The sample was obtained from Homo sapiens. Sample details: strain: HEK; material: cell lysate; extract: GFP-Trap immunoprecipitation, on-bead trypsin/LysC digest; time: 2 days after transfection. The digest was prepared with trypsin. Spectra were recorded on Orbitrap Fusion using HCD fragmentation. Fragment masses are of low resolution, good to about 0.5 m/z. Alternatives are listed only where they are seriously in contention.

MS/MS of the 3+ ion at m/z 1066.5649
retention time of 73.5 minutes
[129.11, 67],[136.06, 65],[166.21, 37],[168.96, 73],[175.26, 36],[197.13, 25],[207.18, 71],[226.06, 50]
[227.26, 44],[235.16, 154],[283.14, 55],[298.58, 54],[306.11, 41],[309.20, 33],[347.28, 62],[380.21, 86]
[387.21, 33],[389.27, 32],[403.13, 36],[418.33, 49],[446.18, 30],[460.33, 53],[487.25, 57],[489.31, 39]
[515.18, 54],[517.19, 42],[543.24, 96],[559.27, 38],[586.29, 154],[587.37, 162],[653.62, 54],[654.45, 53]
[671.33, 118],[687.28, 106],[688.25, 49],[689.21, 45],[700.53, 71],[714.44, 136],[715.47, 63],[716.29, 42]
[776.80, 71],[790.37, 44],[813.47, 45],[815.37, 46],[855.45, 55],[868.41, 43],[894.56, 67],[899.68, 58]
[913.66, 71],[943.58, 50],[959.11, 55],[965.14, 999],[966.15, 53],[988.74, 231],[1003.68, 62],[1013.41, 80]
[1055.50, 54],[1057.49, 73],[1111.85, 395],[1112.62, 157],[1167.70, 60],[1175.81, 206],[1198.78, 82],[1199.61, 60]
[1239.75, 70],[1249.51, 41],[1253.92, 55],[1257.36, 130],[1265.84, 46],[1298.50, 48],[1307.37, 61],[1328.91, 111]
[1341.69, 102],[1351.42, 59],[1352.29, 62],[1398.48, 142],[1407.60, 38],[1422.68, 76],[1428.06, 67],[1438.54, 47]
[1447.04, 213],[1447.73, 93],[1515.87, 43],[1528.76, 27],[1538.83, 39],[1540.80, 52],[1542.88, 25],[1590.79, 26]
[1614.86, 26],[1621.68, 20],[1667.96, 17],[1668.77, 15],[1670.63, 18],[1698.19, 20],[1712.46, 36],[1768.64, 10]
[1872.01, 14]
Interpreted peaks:
129.11 y1-H2O
136.06 imm. Y
207.18 a2
235.16 b2
306.11 b3
403.13 b4
460.33 b5
517.19 b6
586.29 a7
700.53 y6
815.37 y7
899.68 y16^2
943.58 y8
965.14 y27^3
988.74 y28^3
1013.41 y18^2
1055.50 b11-H2O
1111.85 y20^2
1175.81 y21^2
1257.36 y22^2
1341.69 y24^2
1398.48 y26^2
1447.04 y27^2
Peptide candidates:
  AYAPGGPAYQPVVEAFGTDILHKDGIINRK, 98%
Modified residues: none
Calculated mass: 3196.6669 Da
Backbone bonds with an ion: 13 of 29
Observed mass: 3196.673 Da